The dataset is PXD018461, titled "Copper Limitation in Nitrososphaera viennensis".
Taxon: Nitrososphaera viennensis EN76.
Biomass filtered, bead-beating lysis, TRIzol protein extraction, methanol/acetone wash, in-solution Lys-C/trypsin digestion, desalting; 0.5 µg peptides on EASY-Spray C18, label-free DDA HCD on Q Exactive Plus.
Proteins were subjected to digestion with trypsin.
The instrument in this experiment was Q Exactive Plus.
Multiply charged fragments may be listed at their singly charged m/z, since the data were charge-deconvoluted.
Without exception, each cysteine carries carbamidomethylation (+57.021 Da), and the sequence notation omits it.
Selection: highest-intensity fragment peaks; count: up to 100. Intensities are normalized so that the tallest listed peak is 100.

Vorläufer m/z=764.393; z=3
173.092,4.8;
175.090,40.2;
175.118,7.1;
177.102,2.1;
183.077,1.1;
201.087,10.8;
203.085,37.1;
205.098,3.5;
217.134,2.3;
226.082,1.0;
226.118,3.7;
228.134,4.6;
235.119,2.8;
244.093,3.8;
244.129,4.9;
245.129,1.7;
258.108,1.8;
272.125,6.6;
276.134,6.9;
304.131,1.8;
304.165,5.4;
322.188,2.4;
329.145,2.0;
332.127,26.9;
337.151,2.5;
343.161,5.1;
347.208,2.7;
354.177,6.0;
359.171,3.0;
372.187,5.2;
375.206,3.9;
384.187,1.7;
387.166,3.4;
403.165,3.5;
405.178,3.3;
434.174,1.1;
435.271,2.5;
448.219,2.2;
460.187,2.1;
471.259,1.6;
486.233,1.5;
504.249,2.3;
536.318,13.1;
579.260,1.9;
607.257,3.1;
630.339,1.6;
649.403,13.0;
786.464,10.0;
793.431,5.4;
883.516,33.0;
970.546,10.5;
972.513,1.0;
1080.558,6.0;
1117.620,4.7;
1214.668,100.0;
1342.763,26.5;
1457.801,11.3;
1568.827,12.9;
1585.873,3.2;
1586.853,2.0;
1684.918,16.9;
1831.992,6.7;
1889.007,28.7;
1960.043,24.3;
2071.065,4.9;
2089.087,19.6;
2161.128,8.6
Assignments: 175.118 -> y1 +R, 322.188 -> y2 +F, 435.271 -> y3 +I, 536.318 -> y4 +T, 649.403 -> y5 +L, 786.464 -> y6 +H, 883.516 -> y7 +P, 970.546 -> y8 +S, 1117.620 -> y9 +F, 1214.668 -> y10 +P, 1342.763 -> y11 +K, 1457.801 -> y12 +D, 793.431 -> y13 2+ +Q, 1684.918 -> y14 +V, 1831.992 -> y15 +F, 1889.007 -> y16 +G, 1960.043 -> y17 +A, 2089.087 -> y18 +E, 1080.558 -> y19 2+ +A, 203.085 -> b2 +MA, 332.127 -> b3 +E, 403.165 -> b4 +A, 460.187 -> b5 +G, 607.257 -> b6 +F, 1568.827 -> y13-NH3, 2071.065 -> y18-H2O, 175.090 -> a2, 304.131 -> a3, 579.260 -> a6, 173.092 -> int(AE-CO), 177.102 -> int(GF-CO), 183.077 -> int(AE-H2O), 201.087 -> int(AE), 205.098 -> int(GF), 217.134 -> int(PF-CO), 228.134 -> int(VQ), 235.119 -> int(PH), 244.093 -> int(QD), 244.129 -> int(DK), 245.129 -> int(PF), 258.108 -> int(EAG), 272.125 -> int(AEA), 276.134 -> int(AGF), 304.165 -> int(GFV), 329.145 -> int(AEAG), 343.161 -> int(VQD), 372.187 -> int(QDK), 375.206 -> int(FVQ), 405.178 -> int(EAGF), 471.259 -> int(VQDK)
Call: MAEAGFVQDKPFSPHLTIFR
Match confidence: 99%
Other candidates: none
Modifications: none; Formula: C106H159N27O28S; Cleavages seen: 19 of 19; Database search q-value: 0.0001; From protein: RNA 2',3'-cyclic phosphodiesterase (NVIE_2576, A0A060HTK6); Residues: 112-131; Neutral mass: 2290.157 Da; Order taken from the database: none